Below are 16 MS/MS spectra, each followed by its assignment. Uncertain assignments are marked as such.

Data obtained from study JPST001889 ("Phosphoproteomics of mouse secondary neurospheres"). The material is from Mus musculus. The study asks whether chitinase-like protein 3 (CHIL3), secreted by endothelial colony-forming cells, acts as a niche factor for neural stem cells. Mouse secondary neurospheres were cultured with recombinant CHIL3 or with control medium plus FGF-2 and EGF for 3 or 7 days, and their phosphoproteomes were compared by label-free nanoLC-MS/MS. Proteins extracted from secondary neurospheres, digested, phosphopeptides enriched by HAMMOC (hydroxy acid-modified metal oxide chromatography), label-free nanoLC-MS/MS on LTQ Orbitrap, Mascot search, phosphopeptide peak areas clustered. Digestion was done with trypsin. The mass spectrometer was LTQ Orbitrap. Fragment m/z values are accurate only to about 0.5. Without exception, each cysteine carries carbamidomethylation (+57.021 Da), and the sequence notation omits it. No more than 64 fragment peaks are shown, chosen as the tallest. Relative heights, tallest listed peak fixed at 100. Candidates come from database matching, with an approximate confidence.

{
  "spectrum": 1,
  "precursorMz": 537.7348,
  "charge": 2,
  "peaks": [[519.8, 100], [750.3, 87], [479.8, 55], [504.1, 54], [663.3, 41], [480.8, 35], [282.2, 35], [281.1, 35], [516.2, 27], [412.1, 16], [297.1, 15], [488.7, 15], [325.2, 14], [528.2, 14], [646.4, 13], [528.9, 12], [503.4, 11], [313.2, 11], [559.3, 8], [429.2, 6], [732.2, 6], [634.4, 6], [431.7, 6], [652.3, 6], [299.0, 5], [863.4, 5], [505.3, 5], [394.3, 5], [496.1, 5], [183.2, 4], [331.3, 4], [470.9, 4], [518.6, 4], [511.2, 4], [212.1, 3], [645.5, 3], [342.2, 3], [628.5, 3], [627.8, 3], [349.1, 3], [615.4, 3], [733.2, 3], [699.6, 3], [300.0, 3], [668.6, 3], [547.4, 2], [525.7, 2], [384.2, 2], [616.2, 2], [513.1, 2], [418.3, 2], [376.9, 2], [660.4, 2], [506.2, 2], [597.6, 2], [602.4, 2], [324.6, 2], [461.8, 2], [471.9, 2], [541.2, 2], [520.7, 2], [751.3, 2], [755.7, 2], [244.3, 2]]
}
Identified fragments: y2 +S(+79.97)R 342.2 | y3 +S 429.2 | y4 +S 516.2 | y5 +F 663.3 | y6 +S 750.3 | y7 +I 863.4 | b3 +GGP 212.1 | b4 +I 325.2 | b6 +SF 559.3 | b7 +S 646.4 | y3-H3PO4 331.3 | y4-H3PO4 418.3 | y6-H3PO4 652.3 | b5-H2O 394.3 | a4 297.1 | a5 384.2 | b5 or y3-NH3 412.1 | prec-H3PO4(2+) 488.7 | y6 M+1 751.3
First choice: GGPISFSSS(+79.97)R [highly likely, 85%]; alternatively GGPISFSS(+79.97)SR [less likely, 10%]
Localization is not certain.
Modified residues: phosphorylation on S9
Elemental formula: C42H68N13O18P

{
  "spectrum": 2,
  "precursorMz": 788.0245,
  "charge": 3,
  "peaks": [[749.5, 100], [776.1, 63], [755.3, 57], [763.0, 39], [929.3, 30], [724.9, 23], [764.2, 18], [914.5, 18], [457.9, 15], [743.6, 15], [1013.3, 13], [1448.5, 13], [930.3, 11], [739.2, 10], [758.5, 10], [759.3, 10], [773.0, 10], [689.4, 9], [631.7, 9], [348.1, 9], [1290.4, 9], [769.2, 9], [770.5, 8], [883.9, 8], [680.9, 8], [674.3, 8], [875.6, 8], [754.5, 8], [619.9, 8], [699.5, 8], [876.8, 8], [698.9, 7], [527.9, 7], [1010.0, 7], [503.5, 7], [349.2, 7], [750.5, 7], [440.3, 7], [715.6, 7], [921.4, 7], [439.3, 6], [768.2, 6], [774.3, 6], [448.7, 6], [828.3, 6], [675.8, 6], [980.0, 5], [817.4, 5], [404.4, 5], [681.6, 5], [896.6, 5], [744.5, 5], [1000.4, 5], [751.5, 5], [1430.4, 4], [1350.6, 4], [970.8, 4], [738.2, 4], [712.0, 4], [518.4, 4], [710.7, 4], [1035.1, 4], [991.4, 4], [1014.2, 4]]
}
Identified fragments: y6 689.4 | y7 +Q 817.4 | y8 +P 914.5 | y8(2+) 457.9 | b12 1290.4 | b13(2+) +G 674.3 | b14 +T 1448.5 | b14(2+) 724.9 | b19(2+) 980.0 | b14-H3PO4 1350.6 | b14-H3PO4(2+) 675.8 | b16-H2O(2+) 828.3 | b18-H2O(2+) 921.4 | b19-H2O(2+) 970.8 | b20-H2O(2+) 1035.1 | prec-H3PO4(3+) 755.3
First choice: LPAPQEDTAS(+79.97)EAGTPQGEVQTR [about even, 45%]; alternatively LPAPQEDT(+79.97)ASEAGTPQGEVQTR [about even, 40%]
Localization is not certain.

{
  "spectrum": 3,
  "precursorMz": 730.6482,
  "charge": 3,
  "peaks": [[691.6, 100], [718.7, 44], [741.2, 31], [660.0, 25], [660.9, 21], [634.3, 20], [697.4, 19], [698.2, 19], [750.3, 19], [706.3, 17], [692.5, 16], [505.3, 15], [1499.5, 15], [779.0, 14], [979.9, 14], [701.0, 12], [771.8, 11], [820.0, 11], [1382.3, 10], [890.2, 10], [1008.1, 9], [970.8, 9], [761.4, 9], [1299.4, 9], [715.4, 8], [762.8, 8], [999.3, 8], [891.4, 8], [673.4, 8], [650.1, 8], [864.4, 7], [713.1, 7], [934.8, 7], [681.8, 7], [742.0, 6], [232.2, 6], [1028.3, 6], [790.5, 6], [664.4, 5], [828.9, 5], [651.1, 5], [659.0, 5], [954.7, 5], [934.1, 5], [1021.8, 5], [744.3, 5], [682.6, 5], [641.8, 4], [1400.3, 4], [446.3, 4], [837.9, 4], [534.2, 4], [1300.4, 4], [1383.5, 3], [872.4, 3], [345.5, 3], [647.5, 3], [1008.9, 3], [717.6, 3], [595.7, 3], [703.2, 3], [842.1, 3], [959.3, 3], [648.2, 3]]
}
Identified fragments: y2 +GR 232.2 | y4 +CL 505.3 | y5 +E 634.3 | y6 +G 691.6 | y7 +V 790.5 | y12(2+) 715.4 | y13(2+) +I 771.8 | y14(2+) +N 828.9 | b5 534.2 | b7 +NI 761.4 | b8 +E 890.2 | b11 +S(+79.97)LE 1299.4 | b12(2+) +T 701.0 | b13 +V 1499.5 | b13(2+) 750.3 | b14(2+) +G 779.0 | b17(2+) +ECL 979.9 | y6-H2O 673.4 | y12-H2O(2+) 706.3 | y13-H2O(2+) 762.8 | y14-H2O(2+) 820.0 | b7-NH3 744.3 | b8-H2O 872.4 | b13-H2O(2+) 741.2 | b17-H2O(2+) 970.8 | b18-H2O(2+) or y17-H2O(2+) 999.3 | y6 M+1 692.5 | b11 M+1 1300.4
First choice: SSETENIES(+79.97)LETVGECLGR [almost certain, 99%]
Modified residues: phosphorylation on S9
Elemental formula: C84H141N24O40PS

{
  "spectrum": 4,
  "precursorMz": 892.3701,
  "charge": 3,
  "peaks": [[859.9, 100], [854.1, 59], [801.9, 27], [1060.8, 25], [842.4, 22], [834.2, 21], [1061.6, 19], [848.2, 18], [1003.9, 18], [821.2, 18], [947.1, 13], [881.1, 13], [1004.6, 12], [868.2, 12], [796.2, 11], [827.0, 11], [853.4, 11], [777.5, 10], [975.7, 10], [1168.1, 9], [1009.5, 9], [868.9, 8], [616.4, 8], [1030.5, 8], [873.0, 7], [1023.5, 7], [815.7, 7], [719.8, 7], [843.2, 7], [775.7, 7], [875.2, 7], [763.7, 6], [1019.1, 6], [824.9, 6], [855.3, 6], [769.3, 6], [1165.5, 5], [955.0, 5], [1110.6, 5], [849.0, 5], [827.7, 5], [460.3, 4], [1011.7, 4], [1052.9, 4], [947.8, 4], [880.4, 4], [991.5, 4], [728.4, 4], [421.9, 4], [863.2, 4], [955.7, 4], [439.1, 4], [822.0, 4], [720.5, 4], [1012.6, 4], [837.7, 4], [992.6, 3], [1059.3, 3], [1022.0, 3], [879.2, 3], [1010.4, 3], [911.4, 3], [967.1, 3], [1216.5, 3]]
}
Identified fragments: y4 460.3 | y6 +GV 616.4 | y8 +PE 842.4 | y16(2+) 947.1 | y17(2+) +G 975.7 | y18(2+) +G 1003.9 | y20(2+) +VN 1110.6 | b9 880.4 | b18(2+) 1030.5 | b21(2+) +GVN 1165.5 | y18-H3PO4(2+) 955.0 | b4-NH3 439.1 | y13(2+) or b14(2+) 777.5 | y14(2+) or b15(2+) 834.2 | y9 or b10 1009.5 | prec-H3PO4(3+) 859.9 | y8 M+1 843.2
First choice: SS(+79.97)SNVNGGPELDRCLS(+79.97)PEGVNGNR [about even, 40%]; alternatively S(+79.97)SSNVNGGPELDRCLS(+79.97)PEGVNGNR [less likely, 35%]; alternatively SSS(+79.97)NVNGGPELDRCLS(+79.97)PEGVNGNR [less likely, 20%]
Localization is not certain.

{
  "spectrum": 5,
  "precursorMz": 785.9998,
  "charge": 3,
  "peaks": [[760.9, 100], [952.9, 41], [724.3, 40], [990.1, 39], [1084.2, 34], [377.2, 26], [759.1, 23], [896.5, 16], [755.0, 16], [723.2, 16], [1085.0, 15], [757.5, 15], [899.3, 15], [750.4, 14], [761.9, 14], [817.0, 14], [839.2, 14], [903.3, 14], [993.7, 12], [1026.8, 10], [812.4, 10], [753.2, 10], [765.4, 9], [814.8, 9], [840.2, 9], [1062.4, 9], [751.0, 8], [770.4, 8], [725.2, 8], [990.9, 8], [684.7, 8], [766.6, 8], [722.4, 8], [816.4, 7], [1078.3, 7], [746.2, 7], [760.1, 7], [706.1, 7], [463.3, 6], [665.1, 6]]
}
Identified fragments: y7 840.2 | b3 +NYV 377.2 | b6 +PSY 724.3 | b7 +D 839.2 | b18(2+) 1084.2 | b6-H2O 706.1 | b6 M+1 725.2
First choice: NYVPSYDPSS(+79.97)PQTSQSWYLG [about even, 55%]; alternatively NYVPSYDPS(+79.97)SPQTSQSWYLG [less likely, 10%]; alternatively NYVPSYDPSSPQTSQS(+79.97)WYLG [less likely, 10%]; alternatively NYVPSYDPSSPQTSQSWY(+79.97)LG [less likely, 5%]
Localization is not certain.

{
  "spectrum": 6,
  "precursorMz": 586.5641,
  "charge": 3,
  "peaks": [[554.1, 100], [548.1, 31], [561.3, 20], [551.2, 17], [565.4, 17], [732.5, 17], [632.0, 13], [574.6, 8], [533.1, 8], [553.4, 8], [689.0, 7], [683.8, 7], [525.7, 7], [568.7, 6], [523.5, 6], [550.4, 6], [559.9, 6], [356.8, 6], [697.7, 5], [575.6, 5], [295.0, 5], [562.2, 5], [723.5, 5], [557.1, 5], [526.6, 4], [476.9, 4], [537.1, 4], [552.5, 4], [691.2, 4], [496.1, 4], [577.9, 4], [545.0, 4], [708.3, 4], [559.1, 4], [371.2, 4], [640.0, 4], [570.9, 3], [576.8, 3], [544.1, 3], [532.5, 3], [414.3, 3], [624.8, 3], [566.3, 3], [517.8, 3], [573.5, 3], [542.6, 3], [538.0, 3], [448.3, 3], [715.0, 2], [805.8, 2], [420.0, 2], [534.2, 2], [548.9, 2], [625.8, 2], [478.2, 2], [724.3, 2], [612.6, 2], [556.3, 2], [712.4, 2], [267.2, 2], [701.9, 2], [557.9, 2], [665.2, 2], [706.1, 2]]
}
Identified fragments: y6 712.4 | y11(2+) 632.0 | y13(2+) +SN 732.5 | b6 708.3 | y10-H2O(2+) or y10-NH3(2+) 574.6 | prec-H3PO4(3+) 554.1
First choice: M(+15.99)FSNPDNGS(+79.97)PAMTHR [almost certain, 98%]
Modified residues: oxidation on M1 and phosphorylation on S9
Elemental formula: C68H105N22O27PS2

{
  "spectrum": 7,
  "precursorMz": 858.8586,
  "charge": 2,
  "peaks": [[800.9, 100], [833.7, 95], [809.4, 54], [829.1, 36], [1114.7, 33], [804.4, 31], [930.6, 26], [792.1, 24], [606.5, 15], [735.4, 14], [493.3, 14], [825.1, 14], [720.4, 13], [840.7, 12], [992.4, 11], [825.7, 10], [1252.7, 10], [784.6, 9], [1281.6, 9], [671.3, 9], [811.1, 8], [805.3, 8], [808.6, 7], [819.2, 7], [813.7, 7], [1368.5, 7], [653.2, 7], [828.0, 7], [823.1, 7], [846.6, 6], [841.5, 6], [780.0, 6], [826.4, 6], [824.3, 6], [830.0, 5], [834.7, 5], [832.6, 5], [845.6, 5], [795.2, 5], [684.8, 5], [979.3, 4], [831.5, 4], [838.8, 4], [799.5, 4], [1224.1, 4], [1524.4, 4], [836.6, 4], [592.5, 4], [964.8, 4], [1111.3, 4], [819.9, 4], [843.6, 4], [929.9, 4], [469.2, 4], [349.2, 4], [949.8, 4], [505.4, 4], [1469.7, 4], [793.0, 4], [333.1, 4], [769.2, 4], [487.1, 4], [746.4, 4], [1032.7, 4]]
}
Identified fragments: y3 +SAR 333.1 | y4 +C 493.3 | y5 +L 606.5 | y6 +N 720.4 | y7 +L 833.7 | y8 +P 930.6 | y10 +PS 1114.7 | y11 +S(+79.97) 1281.6 | y13 +TS 1469.7 | y13(2+) 735.4 | b3 +SCT 349.2 | y11-H3PO4(2+) 592.5 | b5-H3PO4 505.4 | prec-H3PO4(2+) 809.4 | y7 M+1 834.7
First choice: SCTSS(+79.97)PSPLNLCSAR [highly likely, 95%]
Modified residues: phosphorylation on S5
Elemental formula: C64H110N21O28PS2

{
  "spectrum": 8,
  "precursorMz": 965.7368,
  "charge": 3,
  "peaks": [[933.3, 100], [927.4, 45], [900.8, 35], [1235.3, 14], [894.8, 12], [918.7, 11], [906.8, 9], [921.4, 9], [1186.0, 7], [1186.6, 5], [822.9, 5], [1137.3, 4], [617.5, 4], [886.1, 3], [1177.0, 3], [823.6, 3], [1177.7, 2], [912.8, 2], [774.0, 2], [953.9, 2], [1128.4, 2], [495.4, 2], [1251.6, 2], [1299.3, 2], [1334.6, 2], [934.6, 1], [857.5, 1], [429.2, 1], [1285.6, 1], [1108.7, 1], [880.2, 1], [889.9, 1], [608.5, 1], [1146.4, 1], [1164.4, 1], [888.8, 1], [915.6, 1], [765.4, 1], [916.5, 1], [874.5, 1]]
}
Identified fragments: y21(2+) 1235.3 | y20-H3PO4(2+) 1137.3 | y20-H2O(2+) 1177.7 | y21-H3PO4(2+) 1186.0 | prec-H3PO4(3+) 933.3
First choice: NLAKPGVTS(+79.97)TSDS(+79.97)EDEDDQEGEKKR [less likely, 35%]; alternatively NLAKPGVTSTS(+79.97)DS(+79.97)EDEDDQEGEKKR [less likely, 20%]; alternatively NLAKPGVT(+79.97)STSDS(+79.97)EDEDDQEGEKKR [less likely, 15%]; alternatively NLAKPGVTST(+79.97)SDS(+79.97)EDEDDQEGEKKR [less likely, 10%]
Localization is not certain.

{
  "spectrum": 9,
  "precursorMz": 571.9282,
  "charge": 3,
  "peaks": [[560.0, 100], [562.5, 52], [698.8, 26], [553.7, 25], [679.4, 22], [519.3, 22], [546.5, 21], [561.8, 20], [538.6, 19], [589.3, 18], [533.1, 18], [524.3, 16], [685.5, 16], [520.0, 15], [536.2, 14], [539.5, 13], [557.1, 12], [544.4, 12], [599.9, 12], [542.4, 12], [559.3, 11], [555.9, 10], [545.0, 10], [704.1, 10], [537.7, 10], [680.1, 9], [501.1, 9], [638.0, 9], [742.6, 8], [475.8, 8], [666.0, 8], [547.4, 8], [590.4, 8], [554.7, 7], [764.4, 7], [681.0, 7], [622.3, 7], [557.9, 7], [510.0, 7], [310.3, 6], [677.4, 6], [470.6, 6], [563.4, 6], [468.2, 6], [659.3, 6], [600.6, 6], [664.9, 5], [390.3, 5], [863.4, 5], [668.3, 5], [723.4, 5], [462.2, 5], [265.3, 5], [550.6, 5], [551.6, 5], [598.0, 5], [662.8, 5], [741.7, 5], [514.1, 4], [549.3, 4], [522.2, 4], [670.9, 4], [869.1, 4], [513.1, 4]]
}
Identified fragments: y3 +NTR 390.3 | y6 +SAE 677.4 | b8 863.4 | b11(2+) +SSS 562.5 | y6-H2O 659.3 | b5-H3PO4 468.2 | b11-H2O(2+) 553.7 | b12-H2O(2+) 589.3 | y9(2+) or b9(2+) 475.8 | y4 or b10(2+) 519.3
First choice: SST(+79.97)PLPTVSSSAENTR [less likely, 35%]; alternatively S(+79.97)STPLPTVSSSAENTR [less likely, 30%]; alternatively SS(+79.97)TPLPTVSSSAENTR [less likely, 20%]
Localization is not certain.

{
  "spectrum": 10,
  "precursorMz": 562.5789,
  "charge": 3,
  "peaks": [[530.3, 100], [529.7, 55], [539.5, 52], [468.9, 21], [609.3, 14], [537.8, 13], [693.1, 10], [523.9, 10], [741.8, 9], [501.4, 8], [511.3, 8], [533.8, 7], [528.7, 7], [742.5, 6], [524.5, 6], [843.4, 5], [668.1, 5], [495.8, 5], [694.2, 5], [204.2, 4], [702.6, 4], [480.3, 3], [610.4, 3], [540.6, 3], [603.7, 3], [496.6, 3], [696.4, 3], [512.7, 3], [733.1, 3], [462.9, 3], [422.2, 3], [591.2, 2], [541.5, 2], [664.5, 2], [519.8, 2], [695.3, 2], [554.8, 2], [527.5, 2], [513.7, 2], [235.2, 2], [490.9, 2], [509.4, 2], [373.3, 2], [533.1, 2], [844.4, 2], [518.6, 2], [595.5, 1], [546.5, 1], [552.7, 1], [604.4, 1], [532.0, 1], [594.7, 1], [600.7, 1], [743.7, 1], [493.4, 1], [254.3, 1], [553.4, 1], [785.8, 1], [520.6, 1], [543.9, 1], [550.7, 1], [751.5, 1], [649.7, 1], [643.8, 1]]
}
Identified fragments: y2 +GK 204.2 | y6 696.4 | y9(2+) +PHF 539.5 | y12(3+) +S(+79.97)KE 501.4 | b5 609.3 | b8(2+) +PHF 495.8 | b12(2+) 741.8 | y12-H3PO4(2+) 702.6 | y12-H3PO4(3+) 468.9 | b5-H3PO4 511.3 | b5-H2O 591.2 | b12-H3PO4(2+) 693.1 | prec-H3PO4(3+) 530.3 | b5 M+1 610.4
First choice: SPS(+79.97)KEPHFTDFEGK [about even, 55%]; alternatively S(+79.97)PSKEPHFTDFEGK [about even, 45%]
Localization is not certain.

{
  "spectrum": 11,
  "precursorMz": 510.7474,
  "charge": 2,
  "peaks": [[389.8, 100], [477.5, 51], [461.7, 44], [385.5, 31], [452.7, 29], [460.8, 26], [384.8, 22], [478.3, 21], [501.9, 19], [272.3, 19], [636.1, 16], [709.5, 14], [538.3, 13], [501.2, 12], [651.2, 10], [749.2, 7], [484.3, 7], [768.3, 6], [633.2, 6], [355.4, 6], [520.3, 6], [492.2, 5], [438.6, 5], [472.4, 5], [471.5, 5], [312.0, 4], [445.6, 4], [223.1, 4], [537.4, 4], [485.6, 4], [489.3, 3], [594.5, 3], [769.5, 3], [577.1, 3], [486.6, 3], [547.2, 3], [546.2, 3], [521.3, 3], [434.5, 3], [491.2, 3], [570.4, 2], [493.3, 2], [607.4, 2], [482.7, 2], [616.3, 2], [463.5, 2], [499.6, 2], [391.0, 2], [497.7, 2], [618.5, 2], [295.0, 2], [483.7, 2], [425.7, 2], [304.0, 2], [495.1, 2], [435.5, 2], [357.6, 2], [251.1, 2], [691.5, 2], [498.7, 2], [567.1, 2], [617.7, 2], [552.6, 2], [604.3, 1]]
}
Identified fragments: y2 +PR 272.3 | y3 +L 385.5 | y4 +V 484.3 | y6 +PQ 709.5 | b3 +GSS(+79.97) 312.0 | b5 +PQ 537.4 | b6 +V 636.1 | b7 +L 749.2 | y7-H3PO4(2+) 389.8 | b5-NH3 520.3 | b6-H3PO4 538.3 | b7-H3PO4 651.2 | prec-H3PO4(2+) 461.7 | prec-H2O(2+) 501.9
First choice: GSS(+79.97)PQVLPR [highly likely, 90%]
Modified residues: phosphorylation on S3
Elemental formula: C40H70N13O16P

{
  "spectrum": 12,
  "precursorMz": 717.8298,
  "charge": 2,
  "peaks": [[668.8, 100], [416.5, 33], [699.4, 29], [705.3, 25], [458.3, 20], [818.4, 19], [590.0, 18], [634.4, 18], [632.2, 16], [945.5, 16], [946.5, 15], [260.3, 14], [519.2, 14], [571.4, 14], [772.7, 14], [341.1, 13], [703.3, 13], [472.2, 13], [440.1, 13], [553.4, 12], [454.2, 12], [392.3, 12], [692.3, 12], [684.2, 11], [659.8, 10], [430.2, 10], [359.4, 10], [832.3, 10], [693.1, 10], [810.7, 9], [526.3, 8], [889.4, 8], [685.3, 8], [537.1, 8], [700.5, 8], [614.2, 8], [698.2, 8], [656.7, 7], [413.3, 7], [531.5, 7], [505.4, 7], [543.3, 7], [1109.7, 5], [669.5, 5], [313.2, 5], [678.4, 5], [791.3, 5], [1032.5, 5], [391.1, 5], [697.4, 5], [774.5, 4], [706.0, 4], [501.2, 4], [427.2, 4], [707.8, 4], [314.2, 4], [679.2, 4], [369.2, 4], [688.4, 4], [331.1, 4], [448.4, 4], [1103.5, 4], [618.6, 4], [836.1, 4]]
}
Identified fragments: y4 392.3 | y5 +I 505.4 | y6 +E 634.4 | y7 +A 705.3 | y8 +L 818.4 | y10 +GA 946.5 | y11 +Y 1109.7 | y7-NH3 688.4 | y12-H3PO4(2+) 590.0 | b4-H3PO4 391.1 | b6-H3PO4 519.2 | b7-H3PO4 632.2 | b8-H3PO4 703.3 | b9-H3PO4 832.3 | b10-H3PO4 945.5 | b11-H3PO4 1032.5 | b12-H3PO4 1103.5 | prec-H3PO4(2+) 668.8
First choice: TGS(+79.97)YGALAEISASK [about even, 55%]; alternatively T(+79.97)GSYGALAEISASK [about even, 45%]
Localization is not certain.

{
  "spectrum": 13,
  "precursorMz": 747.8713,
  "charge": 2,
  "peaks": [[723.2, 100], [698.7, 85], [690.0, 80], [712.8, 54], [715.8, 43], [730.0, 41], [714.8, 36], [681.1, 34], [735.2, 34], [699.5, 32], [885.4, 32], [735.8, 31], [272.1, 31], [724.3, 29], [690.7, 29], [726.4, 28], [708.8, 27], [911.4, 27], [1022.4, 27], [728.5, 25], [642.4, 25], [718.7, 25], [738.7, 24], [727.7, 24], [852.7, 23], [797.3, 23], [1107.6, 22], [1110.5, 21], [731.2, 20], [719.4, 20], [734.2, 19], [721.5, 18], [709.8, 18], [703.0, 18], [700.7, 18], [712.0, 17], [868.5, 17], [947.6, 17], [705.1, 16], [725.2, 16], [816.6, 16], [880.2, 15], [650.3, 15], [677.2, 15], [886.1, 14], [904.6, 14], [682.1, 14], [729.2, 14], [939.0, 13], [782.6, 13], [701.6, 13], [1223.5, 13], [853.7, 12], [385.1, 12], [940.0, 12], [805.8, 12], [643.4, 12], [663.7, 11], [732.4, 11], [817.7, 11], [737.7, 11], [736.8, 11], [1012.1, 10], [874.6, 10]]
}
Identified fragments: y7 797.3 | y8 +N 911.4 | y6-H3PO4 642.4 | y2 or b3 272.1 | y3 or b4 385.1 | y10 or b11 1110.5 | y11 or b12 1223.5 | prec-H3PO4(2+) 698.7 | y6-H3PO4 M+1 643.4
First choice: SALLAQNGTSS(+79.97)LPR [less likely, 35%]; alternatively SALLAQNGTS(+79.97)SLPR [less likely, 35%]; alternatively SALLAQNGT(+79.97)SSLPR [less likely, 25%]
Localization is not certain.

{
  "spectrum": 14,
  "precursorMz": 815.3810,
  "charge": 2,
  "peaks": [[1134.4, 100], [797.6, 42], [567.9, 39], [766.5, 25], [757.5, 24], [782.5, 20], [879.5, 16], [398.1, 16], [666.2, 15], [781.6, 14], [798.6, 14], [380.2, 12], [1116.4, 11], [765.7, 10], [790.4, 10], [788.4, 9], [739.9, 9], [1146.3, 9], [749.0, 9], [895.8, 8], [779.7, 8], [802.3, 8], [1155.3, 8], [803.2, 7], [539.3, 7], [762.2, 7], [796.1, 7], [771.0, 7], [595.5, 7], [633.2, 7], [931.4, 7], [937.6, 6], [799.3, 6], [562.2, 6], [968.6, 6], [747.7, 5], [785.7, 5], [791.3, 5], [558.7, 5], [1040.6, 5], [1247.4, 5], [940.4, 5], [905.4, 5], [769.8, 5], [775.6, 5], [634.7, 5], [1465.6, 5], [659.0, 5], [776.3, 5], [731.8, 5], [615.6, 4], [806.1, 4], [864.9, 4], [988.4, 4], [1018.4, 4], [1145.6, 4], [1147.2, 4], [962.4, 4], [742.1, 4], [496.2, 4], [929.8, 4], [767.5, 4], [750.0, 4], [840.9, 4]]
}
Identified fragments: y6 666.2 | y9 +GGV 879.5 | y12 +PGT 1134.4 | y12(2+) 567.9 | b4 496.2 | y10-H2O 962.4 | y12-H2O 1116.4 | b4-H3PO4 398.1 | b6-NH3 633.2 | b8-H2O 790.4 | b11-H3PO4 937.6 | b11-NH3 1018.4 | b15-H2O 1465.6 | prec-H3PO4(2+) 766.5
First choice: QS(+79.97)SLPGTGGVASDFVK [about even, 50%]; alternatively QSS(+79.97)LPGTGGVASDFVK [about even, 40%]
Localization is not certain.

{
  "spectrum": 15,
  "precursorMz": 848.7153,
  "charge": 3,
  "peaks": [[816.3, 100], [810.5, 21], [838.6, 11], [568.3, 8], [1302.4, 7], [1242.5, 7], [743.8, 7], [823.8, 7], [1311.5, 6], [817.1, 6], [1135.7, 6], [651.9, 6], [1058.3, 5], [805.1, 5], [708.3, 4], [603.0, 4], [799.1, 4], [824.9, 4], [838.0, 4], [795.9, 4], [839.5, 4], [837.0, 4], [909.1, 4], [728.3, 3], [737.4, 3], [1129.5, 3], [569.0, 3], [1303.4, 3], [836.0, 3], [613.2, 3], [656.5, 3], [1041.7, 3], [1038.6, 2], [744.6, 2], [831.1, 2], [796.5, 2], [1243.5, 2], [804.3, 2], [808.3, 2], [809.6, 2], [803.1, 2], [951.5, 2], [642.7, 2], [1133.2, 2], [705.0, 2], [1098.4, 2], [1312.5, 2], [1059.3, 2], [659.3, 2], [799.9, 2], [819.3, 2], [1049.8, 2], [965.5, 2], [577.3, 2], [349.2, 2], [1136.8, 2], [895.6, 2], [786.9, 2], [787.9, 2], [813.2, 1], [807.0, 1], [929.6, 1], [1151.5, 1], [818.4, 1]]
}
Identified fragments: y6 737.4 | y7 +T 838.6 | y10(2+) +PSI 568.3 | y11 +S(+79.97) 1302.4 | y11(2+) 651.9 | y12(2+) +L 708.3 | y13(2+) +A 743.8 | y14(2+) +E 808.3 | y16(2+) +NS 909.1 | y21(3+) 810.5 | b6 728.3 | b9 +NSE 1058.3 | b10 +A 1129.5 | b11 +L 1242.5 | y11-H3PO4(2+) 603.0 | b12-H3PO4 1311.5 | b12-H3PO4(2+) 656.5 | b15-H3PO4(2+) 805.1 | prec-H3PO4(3+) 816.3 | y7 M+1 839.5 | b9 M+1 1059.3 | b11 M+1 1243.5 | y11 M+1 1303.4 | b12-H3PO4 M+1 1312.5
First choice: NKQEDLNSEALS(+79.97)PSITCDLSSR [almost certain, 99%]
Modified residues: phosphorylation on S12
Elemental formula: C99H167N30O44PS

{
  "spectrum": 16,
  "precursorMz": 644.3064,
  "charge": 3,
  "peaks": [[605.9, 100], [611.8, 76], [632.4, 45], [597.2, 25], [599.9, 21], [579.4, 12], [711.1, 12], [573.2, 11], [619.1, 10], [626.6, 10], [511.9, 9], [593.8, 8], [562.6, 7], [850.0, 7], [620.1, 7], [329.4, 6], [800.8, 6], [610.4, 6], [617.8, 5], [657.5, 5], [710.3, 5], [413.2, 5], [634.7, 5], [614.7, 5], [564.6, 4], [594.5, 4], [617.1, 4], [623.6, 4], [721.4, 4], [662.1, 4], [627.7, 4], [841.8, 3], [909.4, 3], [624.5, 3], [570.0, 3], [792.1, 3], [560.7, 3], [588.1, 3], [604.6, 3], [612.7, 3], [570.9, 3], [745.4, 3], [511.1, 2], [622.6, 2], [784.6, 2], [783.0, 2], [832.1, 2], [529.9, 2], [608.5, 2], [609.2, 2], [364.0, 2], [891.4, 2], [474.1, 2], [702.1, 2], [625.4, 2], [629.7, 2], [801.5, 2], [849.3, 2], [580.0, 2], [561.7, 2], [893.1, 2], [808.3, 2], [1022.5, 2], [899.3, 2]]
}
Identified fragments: y6 657.5 | y9 +PTS(+79.97) 1022.5 | y9(2+) 511.9 | y11(2+) +ST 605.9 | y13(2+) +PI 711.1 | b4 511.1 | b6 +PI 721.4 | b7 +S 808.3 | b8 +T 909.4 | b4-H3PO4 413.2 | y11-H2O(2+) or y11-NH3(2+) 597.2 | prec-H3PO4(3+) 611.8
First choice: SKQS(+79.97)PISTPTS(+79.97)PGSLRK [more likely than not, 70%]; alternatively S(+79.97)KQSPISTPTS(+79.97)PGSLRK [less likely, 10%]; alternatively SKQS(+79.97)PISTPT(+79.97)SPGSLRK [less likely, 10%]
Localization is not certain.